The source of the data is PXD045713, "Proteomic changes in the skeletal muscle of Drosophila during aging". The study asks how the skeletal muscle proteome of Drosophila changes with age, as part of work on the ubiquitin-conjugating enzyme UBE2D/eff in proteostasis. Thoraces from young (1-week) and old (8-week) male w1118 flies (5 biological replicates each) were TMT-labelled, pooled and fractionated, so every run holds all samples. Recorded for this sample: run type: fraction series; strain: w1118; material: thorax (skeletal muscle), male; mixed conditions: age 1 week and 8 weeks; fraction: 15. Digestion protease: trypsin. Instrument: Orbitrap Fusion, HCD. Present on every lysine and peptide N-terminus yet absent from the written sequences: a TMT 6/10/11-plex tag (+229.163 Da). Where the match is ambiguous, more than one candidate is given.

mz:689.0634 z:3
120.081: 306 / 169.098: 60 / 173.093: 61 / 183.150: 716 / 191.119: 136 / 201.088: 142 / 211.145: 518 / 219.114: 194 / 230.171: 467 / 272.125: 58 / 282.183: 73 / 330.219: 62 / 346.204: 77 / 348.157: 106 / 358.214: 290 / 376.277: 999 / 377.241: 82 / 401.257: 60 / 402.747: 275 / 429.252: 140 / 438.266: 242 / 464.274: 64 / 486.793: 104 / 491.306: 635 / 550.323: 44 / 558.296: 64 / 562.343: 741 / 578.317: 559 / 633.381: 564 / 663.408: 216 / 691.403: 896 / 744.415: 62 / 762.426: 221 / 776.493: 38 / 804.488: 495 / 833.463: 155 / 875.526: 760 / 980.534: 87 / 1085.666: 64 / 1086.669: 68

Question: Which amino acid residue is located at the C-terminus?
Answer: Lysine, K.

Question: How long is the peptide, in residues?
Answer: Number of residues: 15.

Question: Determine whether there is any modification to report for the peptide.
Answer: Negative.

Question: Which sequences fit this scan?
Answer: FSNILAPIFAEAADK
Estimated confidence: 0.99

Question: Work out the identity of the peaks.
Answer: immonium F 120.081; internal AP 169.098; internal AE-CO 173.093; internal PI-CO 183.150; internal FA-CO 191.119; internal AE 201.088; internal PI 211.145; internal FA 219.114; intact tag 230.171; internal AEA 272.125; internal LAP 282.183; internal FAE 348.157; internal PIF 358.214; y1 376.277; b1 377.241; internal APIF 429.252; b2 464.274; y2 491.306; a3 550.323; internal PIFAE 558.296; y3 562.343; b3 578.317; y4 633.381; a4 663.408; b4 691.403; y5-H2O 744.415; y5 762.426; a5 776.493; b5 804.488; y6 833.463; b6 875.526; y7 980.534; b8 1085.666; b8 isotope 1086.669

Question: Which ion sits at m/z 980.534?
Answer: That's y7 at m/z 980.534, in other words the last 7 residues (FAEAADK), charge 1+.

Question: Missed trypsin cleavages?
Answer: No site was missed.